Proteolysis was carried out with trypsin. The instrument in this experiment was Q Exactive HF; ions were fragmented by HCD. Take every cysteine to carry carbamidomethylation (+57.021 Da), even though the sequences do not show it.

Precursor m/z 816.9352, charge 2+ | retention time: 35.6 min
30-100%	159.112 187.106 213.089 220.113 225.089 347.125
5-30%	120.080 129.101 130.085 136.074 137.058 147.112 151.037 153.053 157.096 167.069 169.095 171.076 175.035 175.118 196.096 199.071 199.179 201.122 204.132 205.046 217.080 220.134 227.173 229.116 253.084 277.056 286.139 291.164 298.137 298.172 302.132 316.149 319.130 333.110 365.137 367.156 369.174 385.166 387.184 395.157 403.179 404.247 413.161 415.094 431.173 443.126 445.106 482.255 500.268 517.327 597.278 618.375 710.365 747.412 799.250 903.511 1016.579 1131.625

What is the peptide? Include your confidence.
SVESVDIGVETILSGK
Certainty: 99%

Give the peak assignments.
[(159.112, "a2"), (187.106, "b2"), (291.164, "y3"), (404.247, "y4"), (903.511, "y9"), (298.137, "b3-H2O"), (316.149, "b3"), (129.101, "y1-H2O"), (385.166, "b4-H2O"), (204.132, "y2"), (1131.625, "y11"), (286.139, "internal DIG"), (618.375, "y6"), (747.412, "y7"), (431.173, "internal ESVD"), (517.327, "y5"), (387.184, "internal GVET"), (1016.579, "y10"), (403.179, "b4"), (147.112, "y1"), (130.085, "y1-NH3"), (302.132, "internal SVD"), (169.095, "b2-H2O")]

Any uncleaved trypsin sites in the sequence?
It has none.

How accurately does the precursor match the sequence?
Taking 816.9382 as the calculated m/z, the error equals -3.6 ppm.

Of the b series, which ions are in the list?
b2, b3 and b4.